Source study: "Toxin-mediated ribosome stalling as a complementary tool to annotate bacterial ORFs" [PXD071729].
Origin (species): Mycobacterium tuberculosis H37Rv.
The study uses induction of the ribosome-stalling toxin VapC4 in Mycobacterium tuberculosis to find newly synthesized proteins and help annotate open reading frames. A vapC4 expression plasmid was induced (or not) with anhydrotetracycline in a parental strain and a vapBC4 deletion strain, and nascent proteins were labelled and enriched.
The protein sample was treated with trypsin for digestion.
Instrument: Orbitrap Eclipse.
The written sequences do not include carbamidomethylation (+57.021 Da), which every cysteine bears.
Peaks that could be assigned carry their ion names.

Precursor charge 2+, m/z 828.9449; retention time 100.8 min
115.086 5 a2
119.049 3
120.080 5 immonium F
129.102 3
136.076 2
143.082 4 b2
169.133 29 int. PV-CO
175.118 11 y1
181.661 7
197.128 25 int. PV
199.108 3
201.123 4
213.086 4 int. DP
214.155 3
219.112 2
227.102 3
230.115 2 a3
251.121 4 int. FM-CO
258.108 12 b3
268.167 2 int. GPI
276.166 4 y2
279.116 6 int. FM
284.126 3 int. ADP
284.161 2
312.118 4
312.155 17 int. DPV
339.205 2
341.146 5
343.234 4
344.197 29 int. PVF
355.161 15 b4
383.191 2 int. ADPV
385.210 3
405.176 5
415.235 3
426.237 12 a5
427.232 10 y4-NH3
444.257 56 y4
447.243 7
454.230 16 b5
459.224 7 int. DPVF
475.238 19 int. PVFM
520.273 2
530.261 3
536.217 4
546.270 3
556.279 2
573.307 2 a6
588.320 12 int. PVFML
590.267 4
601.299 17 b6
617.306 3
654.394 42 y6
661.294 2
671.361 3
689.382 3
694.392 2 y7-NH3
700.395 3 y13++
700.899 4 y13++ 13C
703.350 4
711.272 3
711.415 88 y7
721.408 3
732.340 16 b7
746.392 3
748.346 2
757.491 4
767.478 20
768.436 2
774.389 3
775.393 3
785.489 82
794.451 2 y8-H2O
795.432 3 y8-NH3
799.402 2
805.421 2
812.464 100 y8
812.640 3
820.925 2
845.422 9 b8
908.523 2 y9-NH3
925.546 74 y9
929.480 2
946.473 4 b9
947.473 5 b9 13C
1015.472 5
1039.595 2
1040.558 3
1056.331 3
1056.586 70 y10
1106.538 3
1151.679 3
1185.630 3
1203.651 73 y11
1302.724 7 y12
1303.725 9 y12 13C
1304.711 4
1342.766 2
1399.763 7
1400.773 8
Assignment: AADPVFMLTGPIPATR - secure
Modified residues: none
Molecular formula: C75H121N19O21S
Theoretical neutral mass: 1655.8705 Da
Error: +2.9 ppm
Explained intensity: 75%
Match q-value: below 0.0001
Protein: Steroid 3-ketoacyl-CoA thiolase FadA6 (fadA6, I6XHJ3)
Protein positions: 297-312
Order not fixed by the main ion series: P11-I12, P13-A14